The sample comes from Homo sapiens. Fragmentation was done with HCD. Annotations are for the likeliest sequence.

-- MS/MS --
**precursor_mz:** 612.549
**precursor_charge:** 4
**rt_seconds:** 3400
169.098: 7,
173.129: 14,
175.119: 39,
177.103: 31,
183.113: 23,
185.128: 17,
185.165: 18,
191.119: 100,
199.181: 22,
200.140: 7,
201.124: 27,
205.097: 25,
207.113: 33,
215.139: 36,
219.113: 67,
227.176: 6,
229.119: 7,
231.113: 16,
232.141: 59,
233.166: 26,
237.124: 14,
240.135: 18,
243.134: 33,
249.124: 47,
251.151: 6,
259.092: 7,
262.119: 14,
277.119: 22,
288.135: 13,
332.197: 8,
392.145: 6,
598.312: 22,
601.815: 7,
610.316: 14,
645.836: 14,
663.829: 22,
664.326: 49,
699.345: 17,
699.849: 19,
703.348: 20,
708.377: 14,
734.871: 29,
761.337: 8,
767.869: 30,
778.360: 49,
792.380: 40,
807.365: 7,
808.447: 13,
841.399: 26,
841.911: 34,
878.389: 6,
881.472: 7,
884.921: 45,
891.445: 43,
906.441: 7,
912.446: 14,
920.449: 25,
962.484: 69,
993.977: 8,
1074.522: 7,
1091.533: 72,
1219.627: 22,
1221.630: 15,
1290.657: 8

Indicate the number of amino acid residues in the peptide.
Number of residues: 21.

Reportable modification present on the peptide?
Yes, this peptide has carbamidomethylation on C18.

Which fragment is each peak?
175.119 [y1], 664.326 [y5], 778.360 [y6], 891.445 [y7], 962.484 [y8], 1091.533 [y9], 1219.627 [y10], 610.316 [y10^2], 1290.657 [y11], 645.836 [y11^2], 703.348 [y12^2], 767.869 [y13^2], 841.399 [y14^2], 884.921 [y15^2], 920.449 [y16^2], 993.977 [y17^2], 219.113 [b2], 332.197 [b3], 761.337 [y6-NH3], 191.119 [a2], 185.128 [int. AL], 200.140 [int. AK], 215.139 [int. IE-CO], 243.134 [int. IE], 249.124 [int. EF-CO], 277.119 [int. EF], 392.145 [int. FED]

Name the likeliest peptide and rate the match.
AFIEFASFEDAKEALNSC(cam)NKR, 99%

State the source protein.
Nucleolin (NCL, P19338), residues 526 to 546.

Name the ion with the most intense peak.
That peak, m/z 191.119, is a2: the first 2 residues (AF), charge 1+, minus CO.